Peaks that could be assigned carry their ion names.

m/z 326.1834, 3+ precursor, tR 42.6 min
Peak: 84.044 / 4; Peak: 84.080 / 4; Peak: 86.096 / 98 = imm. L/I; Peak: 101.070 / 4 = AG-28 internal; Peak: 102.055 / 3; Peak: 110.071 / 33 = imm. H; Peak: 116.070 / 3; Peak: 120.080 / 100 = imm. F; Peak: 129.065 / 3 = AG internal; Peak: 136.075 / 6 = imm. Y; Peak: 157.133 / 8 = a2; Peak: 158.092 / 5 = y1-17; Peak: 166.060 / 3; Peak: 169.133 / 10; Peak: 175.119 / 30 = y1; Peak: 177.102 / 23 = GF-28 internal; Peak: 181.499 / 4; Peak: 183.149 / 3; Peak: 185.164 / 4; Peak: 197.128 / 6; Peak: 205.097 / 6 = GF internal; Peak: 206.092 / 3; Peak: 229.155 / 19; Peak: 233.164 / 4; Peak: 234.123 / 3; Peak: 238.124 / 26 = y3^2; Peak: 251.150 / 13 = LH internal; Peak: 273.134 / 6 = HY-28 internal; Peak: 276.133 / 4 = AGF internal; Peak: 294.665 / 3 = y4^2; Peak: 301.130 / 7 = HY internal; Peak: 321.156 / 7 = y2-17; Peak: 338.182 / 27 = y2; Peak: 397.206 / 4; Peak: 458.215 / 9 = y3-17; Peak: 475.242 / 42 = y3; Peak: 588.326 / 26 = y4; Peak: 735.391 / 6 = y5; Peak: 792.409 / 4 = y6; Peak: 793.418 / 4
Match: LAGFLHYR, firm, 99%
Matched intensity: 86%
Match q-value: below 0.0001
Protein match: N-alpha-acetyltransferase 40 (TGME49_230060, A0A125YH14)
Residues: 194-201
Measured neutral mass: 975.528 Da

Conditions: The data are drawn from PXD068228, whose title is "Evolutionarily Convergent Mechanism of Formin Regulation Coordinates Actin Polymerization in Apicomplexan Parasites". Material from Toxoplasma gondii ME49 was analysed. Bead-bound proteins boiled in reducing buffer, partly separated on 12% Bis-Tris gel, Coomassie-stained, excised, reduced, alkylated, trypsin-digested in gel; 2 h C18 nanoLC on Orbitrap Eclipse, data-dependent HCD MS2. Sample conditions: strain: ME49; extract: in-gel tryptic digest. Cleavage enzyme: trypsin. MS/MS acquired on Orbitrap Eclipse.